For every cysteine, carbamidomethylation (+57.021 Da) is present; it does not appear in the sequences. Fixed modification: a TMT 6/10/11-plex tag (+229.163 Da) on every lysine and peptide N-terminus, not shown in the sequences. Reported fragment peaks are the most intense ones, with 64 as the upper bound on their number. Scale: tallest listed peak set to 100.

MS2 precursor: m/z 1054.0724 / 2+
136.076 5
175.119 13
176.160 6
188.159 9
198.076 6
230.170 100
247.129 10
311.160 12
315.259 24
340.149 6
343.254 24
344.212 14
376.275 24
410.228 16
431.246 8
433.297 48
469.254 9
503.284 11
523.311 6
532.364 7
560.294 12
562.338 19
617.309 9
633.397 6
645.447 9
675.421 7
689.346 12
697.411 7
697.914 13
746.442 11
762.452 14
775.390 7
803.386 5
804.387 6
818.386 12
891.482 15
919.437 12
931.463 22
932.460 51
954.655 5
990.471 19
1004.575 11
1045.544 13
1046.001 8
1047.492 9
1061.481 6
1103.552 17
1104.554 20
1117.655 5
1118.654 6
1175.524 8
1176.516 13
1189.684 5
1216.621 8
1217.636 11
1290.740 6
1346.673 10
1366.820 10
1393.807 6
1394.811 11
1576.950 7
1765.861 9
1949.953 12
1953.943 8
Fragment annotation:
mz,ion
376.275,y1+
433.297,y2+
562.338,y3+
675.421,y4+
762.452,y5+
891.482,y6+
1004.575,y7+
1117.655,y8+
343.254,b1+
503.284,b2+
560.294,b3+
689.346,b4+
818.386,b5+
919.437,b6+
990.471,b7+
1103.552,b8+
1216.621,b9+
315.259,a1+
1045.544,precursor-NH3++
230.170,tag ion
1104.554,b8+ isotope
1118.654,y8+ isotope
Proposed peptide: ICGEETALIESIEGK (99%)
Modified residues: only the fixed ones | Calculated mass: 2106.1284 Da | Error: +0.9 ppm | Bond coverage: 14 of 14 | Order taken from the database: none

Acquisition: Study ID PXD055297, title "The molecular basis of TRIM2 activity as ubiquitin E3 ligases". Organisms in this study: Homo sapiens and Mus musculus. Protein digestion was performed with trypsin. The fragments were produced by HCD.